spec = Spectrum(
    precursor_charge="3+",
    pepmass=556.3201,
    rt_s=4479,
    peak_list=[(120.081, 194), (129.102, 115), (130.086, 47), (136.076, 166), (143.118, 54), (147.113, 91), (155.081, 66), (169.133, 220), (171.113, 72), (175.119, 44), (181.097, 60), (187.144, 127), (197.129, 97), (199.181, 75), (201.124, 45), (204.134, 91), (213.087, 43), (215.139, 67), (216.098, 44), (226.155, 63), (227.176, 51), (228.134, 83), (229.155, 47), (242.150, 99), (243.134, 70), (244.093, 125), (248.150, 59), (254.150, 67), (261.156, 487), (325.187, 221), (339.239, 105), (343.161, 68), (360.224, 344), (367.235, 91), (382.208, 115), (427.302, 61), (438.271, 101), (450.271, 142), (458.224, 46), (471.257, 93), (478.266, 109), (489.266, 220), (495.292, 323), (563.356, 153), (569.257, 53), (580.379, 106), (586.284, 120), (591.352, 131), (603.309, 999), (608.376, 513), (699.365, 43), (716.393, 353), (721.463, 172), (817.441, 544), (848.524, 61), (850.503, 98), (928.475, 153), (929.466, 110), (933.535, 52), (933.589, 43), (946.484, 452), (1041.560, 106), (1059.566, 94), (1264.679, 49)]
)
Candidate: LGPVQLLETLNEVGGK, 0.99
Modifications: none | Formula: C74H127N19O24 | Theoretical neutral mass: 1665.9301 Da | Mass error: +5.0 ppm | Observed mass: 1665.938 Da | Order taken from the database: L1-G2, P3-V4
Annotated peaks: y1-H2O (129.102) | y1-NH3 (130.086) | a2 (143.118) | y1 (147.113) | int(GP) (155.081) | int(PV-CO) (169.133) | b2 (171.113) | int(TL-CO) (187.144) | int(PV) (197.129) | int(LL-CO) (199.181) | y2 (204.134) | int(TL) (215.139) | int(NE-CO) (216.098) | int(LL) (227.176) | int(VQ) (228.134) | int(QL) (242.150) | int(LE) (243.134) | int(NE) (244.093) | int(GPV) (254.150) | y3 (261.156) | int(PVQ) (325.187) | a4 (339.239) | int(NEV) (343.161) | y4 (360.224) | b4 (367.235) | int(GPVQ) (382.208) | int(PVQL) (438.271) | int(ETLN) (458.224) | y5-H2O (471.257) | b5-NH3 (478.266) | y5 (489.266) | b5 (495.292) | a6 (580.379) | y6-NH3 (586.284) | b6-NH3 (591.352) | y6 (603.309) | b6 (608.376) | y7-NH3 (699.365) | y7 (716.393) | b7 (721.463) | y8 (817.441) | b8 (850.503) | y9-H2O (928.475) | y9-NH3 (929.466) | b9-H2O (933.535) | y9 (946.484) | y10-H2O (1041.560) | y10 (1059.566)

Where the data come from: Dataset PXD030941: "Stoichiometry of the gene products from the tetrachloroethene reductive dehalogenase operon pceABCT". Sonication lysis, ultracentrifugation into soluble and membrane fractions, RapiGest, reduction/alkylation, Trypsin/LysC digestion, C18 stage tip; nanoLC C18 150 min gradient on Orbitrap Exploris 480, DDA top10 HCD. Digestion of the proteins employed trypsin. Spectra were acquired on Orbitrap Exploris 480.